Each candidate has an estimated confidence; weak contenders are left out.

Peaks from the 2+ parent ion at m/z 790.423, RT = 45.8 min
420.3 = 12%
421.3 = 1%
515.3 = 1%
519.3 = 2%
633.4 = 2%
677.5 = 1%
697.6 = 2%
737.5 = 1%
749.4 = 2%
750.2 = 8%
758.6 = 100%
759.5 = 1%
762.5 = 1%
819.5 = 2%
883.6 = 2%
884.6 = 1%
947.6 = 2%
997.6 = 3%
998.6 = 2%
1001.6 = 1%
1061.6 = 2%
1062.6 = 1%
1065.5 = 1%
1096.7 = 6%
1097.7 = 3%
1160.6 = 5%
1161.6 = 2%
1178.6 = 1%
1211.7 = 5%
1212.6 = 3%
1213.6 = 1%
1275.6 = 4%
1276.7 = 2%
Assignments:
  515.3 y4
  1061.6 y9
  420.3 b1 +[iTRAQ8plex]-D
  519.3 b2 +V
  633.4 b3 +N
  819.5 b5 +GE
  421.3 b1 isotope
  1062.6 y9 isotope
Top candidate: [iTRAQ8plex]-DVNGEM[Oxidation]VLVQR - 0.90
Mods: an iTRAQ 8-plex tag on the N-terminus and oxidation on M6
Molecular formula: C59[13C]7H114N19[15N]O22S
Bond coverage: 5 of 10
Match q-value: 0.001
Protein match: DNA repair protein RAD50 (Rad50, Q9JIL8)
Protein positions: 88-98
Measured neutral mass: 1578.831 Da

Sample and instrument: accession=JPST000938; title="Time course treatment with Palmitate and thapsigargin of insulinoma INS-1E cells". Sample species: Rattus rattus. Recorded for this sample: material: INS-1E insulinoma cells; strain: INS-1E. Digestion enzyme: trypsin. How were the spectra acquired? On LTQ Orbitrap Velos, using CID. MS2 resolution: low (0.5 m/z tolerance).